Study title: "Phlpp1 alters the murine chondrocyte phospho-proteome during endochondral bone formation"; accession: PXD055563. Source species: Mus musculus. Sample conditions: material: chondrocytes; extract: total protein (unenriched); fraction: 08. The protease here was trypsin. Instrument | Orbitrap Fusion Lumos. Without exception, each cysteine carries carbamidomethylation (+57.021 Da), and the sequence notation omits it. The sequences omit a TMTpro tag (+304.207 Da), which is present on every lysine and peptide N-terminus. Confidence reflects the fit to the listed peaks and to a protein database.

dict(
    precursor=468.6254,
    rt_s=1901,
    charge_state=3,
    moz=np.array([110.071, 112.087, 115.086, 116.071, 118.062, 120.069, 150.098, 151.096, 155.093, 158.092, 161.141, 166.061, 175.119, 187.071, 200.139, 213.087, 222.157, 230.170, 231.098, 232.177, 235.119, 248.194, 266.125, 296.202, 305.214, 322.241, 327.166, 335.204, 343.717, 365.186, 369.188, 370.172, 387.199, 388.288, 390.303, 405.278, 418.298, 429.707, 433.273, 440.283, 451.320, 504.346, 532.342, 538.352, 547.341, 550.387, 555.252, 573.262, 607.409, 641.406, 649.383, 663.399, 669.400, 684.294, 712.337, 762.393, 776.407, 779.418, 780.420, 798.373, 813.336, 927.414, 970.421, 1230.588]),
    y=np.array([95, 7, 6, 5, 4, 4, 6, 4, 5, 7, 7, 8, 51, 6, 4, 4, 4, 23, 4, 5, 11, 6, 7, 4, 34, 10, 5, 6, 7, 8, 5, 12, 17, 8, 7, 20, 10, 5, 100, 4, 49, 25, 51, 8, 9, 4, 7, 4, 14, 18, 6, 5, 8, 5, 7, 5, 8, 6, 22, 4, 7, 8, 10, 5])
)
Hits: {"QVHQGVK": "high"}
Modifications: only the fixed ones
Molecular formula: C50[13C]14H108N14[15N]4O16
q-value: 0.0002
Protein: Carboxypeptidase D (Cpd, O89001)
Order taken from the database: none
Interpreted peaks:
110.071,imm(H)
266.125,int. HQ
305.214,intact tag
335.204,b3 2+
405.278,a1
433.273,b1
451.320,y1
504.346,a2
532.342,b2
550.387,y2
607.409,y3
641.406,a3
669.400,b3